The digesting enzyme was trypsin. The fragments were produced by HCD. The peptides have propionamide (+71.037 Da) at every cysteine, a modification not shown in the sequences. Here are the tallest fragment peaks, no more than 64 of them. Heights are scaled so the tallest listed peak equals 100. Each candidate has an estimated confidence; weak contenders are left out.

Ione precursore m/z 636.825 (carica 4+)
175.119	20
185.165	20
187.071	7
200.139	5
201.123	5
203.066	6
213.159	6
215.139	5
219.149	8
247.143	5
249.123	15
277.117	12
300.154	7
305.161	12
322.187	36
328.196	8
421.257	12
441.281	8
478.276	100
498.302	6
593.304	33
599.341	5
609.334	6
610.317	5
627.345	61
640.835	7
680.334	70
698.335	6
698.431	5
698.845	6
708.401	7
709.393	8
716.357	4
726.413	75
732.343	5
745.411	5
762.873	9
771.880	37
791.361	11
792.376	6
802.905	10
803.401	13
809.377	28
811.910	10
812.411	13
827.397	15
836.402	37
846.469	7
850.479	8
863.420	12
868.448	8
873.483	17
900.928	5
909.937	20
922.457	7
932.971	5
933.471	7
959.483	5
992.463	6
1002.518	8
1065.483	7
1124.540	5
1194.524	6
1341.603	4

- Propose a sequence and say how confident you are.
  {"KAQLGEVFEFDRTTLESDGVFR": 0.99}

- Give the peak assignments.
  175.119 (y1), 322.187 (y2), 421.257 (y3), 478.276 (y4), 593.304 (y5), 680.334 (y6), 809.377 (y7), 922.457 (y8), 640.835 (y11 2+), 771.880 (y13 2+), 836.402 (y14 2+), 909.937 (y15 2+), 200.139 (b2), 328.196 (b3), 441.281 (b4), 498.302 (b5), 627.345 (b6), 726.413 (b7), 873.483 (b8), 1002.518 (b9), 811.910 (b14 2+), 868.448 (b15 2+), 932.971 (b16 2+), 305.161 (y2-NH3), 791.361 (y7-H2O), 762.873 (y13-H2O 2+), 827.397 (y14-H2O 2+), 900.928 (y15-H2O 2+), 609.334 (b6-H2O), 610.317 (b6-NH3), 708.401 (b7-H2O), 709.393 (b7-NH3), 802.905 (b14-H2O 2+), 803.401 (b14-NH3 2+), 187.071 (int(GE)), 203.066 (int(SD)), 215.139 (int(TL)), 219.149 (int(VF-CO)), 247.143 (int(VF)), 249.123 (int(FE-CO)), 277.117 (int(FE)), 300.154 (int(LGE)), 812.411 (b14 2+ isotope), 933.471 (b16 2+ isotope)

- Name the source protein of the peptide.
  Photosystem II CP47 reaction center protein (psbB, G9FIA1, Phaeocystis antarctica), residues 423 to 444; number of other genes with the same peptide: 2.